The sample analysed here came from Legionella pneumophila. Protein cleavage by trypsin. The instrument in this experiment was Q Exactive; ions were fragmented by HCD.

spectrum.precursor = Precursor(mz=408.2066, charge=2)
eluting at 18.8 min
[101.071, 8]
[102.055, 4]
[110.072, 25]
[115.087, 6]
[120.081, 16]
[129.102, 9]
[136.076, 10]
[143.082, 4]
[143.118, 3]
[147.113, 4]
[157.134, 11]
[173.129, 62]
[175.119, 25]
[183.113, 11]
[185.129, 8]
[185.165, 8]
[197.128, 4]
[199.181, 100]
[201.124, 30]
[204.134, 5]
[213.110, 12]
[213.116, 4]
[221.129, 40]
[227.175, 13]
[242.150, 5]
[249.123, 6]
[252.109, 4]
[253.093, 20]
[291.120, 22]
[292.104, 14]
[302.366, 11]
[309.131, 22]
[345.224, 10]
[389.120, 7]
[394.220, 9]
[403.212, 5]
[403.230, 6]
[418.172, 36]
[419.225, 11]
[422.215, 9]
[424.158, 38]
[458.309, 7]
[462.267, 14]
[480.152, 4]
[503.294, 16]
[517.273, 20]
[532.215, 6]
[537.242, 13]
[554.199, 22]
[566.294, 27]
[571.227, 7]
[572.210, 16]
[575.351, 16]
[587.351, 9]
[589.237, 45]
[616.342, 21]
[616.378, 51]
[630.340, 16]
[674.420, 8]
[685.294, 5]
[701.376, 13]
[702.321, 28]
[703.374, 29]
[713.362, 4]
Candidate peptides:
- IIGNHDF, 0.95
Calculated mass: 814.3974 Da; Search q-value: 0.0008; Termini: one end was not made by the enzyme; Residues the ladder does not order: H5-F7
Ion assignments:
- 110.07: H immonium
- 120.08: F immonium
- 199.18: a2
- 227.18: b2
- 309.13: internal GNH
- 418.17: y3
- 422.22: internal IGNH
- 424.16: internal GNHD
- 532.22: y4
- 571.23: y5-H2O
- 572.21: y5-NH3
- 589.24: y5
- 685.29: y6-NH3
- 702.32: y6